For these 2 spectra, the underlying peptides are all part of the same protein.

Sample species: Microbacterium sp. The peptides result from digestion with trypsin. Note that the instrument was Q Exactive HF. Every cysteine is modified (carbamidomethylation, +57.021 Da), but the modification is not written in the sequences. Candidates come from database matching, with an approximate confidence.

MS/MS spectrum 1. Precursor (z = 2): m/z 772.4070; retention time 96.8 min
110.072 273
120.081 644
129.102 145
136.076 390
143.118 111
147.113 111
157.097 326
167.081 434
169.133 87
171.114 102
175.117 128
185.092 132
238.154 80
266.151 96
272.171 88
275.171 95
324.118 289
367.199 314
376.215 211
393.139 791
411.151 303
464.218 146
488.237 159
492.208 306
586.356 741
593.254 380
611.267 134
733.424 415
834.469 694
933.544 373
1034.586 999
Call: [Gln->pyro-Glu]-QDPSVTVTFPLTGAK
Estimated confidence: almost certain, 99%
Annotation:
m/z 147.11: y1 +K
m/z 275.17: y3 +GA
m/z 376.22: y4 +T
m/z 586.36: y6 +PL
m/z 733.42: y7 +F
m/z 834.47: y8 +T
m/z 933.54: y9 +V
m/z 1034.59: y10 +T
m/z 324.12: b3 +[Gln->pyro-Glu]-QDP
m/z 411.15: b4 +S
m/z 611.27: b6 +VT
m/z 129.10: y1-H2O
m/z 393.14: b4-H2O
m/z 492.21: b5-H2O
m/z 593.25: b6-H2O
m/z 157.10: internal-PS-CO
m/z 167.08: internal-PS-H2O
m/z 185.09: internal-PS
m/z 120.08: imm. F

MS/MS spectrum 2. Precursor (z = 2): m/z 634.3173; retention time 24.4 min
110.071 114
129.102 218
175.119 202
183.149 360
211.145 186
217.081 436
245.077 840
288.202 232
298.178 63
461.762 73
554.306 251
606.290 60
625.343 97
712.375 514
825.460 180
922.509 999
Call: DETPLSAHELR
Estimated confidence: almost certain, 99%
Annotation:
m/z 175.12: y1 +R
m/z 288.20: y2 +L
m/z 554.31: y4 +HE
m/z 625.34: y5 +A
m/z 712.38: y6 +S
m/z 825.46: y7 +L
m/z 922.51: y8 +P
m/z 461.76: y8^2
m/z 245.08: b2 +DE
m/z 217.08: a2
m/z 183.15: internal-PL-CO
m/z 211.15: internal-PL
m/z 298.18: internal-PLS
m/z 110.07: imm. H

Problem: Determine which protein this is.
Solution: Isoleucine--tRNA ligase (ileS, A0A4Y4B5N8, Microbacterium maritypicum).

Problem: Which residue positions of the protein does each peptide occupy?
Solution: DETPLSAHELR (195-205), QDPSVTVTFPLTGAK (215-229).

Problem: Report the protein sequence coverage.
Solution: Together they cover 26 out of 1136 residues (2%).